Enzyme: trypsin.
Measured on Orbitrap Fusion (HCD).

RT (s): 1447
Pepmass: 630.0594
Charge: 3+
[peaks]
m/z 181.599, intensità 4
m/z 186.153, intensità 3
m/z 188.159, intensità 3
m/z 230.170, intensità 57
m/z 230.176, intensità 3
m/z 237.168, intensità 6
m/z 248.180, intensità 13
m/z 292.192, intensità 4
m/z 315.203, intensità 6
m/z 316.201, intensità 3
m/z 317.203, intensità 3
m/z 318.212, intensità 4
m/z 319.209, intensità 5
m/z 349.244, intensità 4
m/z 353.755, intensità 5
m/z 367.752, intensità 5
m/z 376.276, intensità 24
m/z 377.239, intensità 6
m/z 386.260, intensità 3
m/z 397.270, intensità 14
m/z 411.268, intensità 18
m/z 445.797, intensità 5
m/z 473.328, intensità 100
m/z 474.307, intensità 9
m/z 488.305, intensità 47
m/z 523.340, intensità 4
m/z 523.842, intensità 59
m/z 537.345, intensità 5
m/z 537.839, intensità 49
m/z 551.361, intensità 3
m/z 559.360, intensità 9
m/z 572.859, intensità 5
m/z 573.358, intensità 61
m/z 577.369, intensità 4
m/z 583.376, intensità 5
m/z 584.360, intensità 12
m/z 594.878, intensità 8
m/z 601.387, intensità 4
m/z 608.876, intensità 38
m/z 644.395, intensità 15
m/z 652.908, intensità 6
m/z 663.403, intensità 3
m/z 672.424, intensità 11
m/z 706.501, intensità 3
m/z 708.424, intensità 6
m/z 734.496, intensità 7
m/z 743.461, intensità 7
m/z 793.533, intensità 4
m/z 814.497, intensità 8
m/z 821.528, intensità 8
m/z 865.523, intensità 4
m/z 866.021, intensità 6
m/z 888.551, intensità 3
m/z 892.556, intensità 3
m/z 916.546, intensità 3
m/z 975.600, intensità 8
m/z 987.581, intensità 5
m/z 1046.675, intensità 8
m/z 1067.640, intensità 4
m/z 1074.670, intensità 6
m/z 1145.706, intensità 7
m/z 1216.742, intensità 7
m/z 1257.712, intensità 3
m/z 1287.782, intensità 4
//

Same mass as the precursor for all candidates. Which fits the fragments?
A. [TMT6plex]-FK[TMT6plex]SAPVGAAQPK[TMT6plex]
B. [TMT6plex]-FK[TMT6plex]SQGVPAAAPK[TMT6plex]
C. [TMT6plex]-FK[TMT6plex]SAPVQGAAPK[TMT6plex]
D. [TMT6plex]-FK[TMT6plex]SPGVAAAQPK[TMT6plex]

D: [TMT6plex]-FK[TMT6plex]SPGVAAAQPK[TMT6plex].

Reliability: almost certain
Explained peaks:
- intact tag, 230.170
- y2(2+), 237.168
- a1, 349.244
- b2(2+), 367.752
- y1, 376.276
- b1, 377.239
- b3(2+), 411.268
- y2, 473.328
- b5(2+), 488.305
- b6(2+), 537.839
- b7(2+), 573.358
- y3-H2O, 583.376
- y3-NH3, 584.360
- y3, 601.387
- b8(2+), 608.876
- b9(2+), 644.395
- y4, 672.424
- a2, 706.501
- b10(2+), 708.424
- b2, 734.496
- y5, 743.461
- a3, 793.533
- y6, 814.497
- b3, 821.528
- b5, 975.600
- a6, 1046.675
- y9, 1067.640
- b6, 1074.670
- b7, 1145.706
- b8, 1216.742
- b9, 1287.782